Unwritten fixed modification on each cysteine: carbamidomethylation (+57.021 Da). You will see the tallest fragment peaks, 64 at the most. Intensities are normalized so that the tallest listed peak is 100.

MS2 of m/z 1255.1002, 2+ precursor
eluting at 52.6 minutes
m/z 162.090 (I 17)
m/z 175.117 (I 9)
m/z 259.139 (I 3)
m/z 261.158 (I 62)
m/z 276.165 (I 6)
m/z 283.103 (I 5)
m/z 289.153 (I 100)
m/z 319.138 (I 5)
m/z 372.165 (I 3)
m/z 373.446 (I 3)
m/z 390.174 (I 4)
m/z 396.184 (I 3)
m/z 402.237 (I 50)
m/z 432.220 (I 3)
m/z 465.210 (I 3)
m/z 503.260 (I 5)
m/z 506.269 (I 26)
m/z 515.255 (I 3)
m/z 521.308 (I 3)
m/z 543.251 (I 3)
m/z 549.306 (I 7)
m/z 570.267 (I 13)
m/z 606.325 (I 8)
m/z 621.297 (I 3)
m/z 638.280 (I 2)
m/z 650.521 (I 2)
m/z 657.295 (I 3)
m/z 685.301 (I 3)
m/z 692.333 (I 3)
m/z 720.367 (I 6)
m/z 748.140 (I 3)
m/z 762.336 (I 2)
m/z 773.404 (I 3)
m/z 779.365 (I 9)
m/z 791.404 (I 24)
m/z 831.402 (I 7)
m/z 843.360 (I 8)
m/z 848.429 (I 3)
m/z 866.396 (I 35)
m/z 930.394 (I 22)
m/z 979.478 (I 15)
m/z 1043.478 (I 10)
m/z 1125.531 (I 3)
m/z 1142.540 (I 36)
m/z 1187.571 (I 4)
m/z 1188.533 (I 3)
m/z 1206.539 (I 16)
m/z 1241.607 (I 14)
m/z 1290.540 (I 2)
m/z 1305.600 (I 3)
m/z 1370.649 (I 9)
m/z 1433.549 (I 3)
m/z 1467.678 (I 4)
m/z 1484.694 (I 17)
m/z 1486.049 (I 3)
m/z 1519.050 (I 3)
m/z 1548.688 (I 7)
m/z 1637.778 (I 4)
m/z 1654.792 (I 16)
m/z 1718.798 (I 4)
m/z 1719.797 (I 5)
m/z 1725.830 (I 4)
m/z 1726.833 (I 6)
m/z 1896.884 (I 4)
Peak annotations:
175.117	y1 +R
276.165	y2 +T
570.267	y4 +FM(ox)
685.301	y5 +D
843.360	y7 +SA
930.394	y8 +S
1043.478	y9 +I
1206.539	y10 +Y
1305.600	y11 +V
1548.688	y13 +NE
1718.798	y15 +GL
289.153	b2 +(+26)-VY
402.237	b3 +I
549.306	b4 +F
606.325	b5 +G
720.367	b6 +N
791.404	b7 +A
848.429	b8 +G
259.139	y2-NH3
506.269	y4-CH4SO
621.297	y5-CH4SO
692.333	y6-CH4SO
779.365	y7-CH4SO
866.396	y8-CH4SO
979.478	y9-CH4SO
1142.540	y10-CH4SO
1188.533	y10-H2O
1241.607	y11-CH4SO
1370.649	y12-CH4SO
1484.694	y13-CH4SO
1654.792	y15-CH4SO
1725.830	y16-CH4SO
1187.571	b11-NH3
261.158	a2
521.308	a4
319.138	FGN internal
390.174	FGNA internal
432.220	IFGN internal
1719.797	y15 M+1
1726.833	y16-CH4SO M+1
Hits: {"(+26)-VYIFGNAGLNEVYISSADFM(ox)TR": "90%"}
PTMs: an acetaldehyde adduct on the N-terminus and oxidation on M20
Mass error: -5.4 ppm
Intensity explained: 86%
Protein: Polyphosphate kinase (ppk, A5FB84)
Taxon: Flavobacterium johnsoniae
Neutral mass: 2508.186 Da
Order not shown by the fragments: V1-Y2, N10-E11, S16-A17, F19-M20

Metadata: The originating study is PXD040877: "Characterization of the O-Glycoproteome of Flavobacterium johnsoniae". Sample source (organism): Flavobacterium johnsoniae UW101. The protease here was trypsin. Instrument | Orbitrap Fusion Lumos.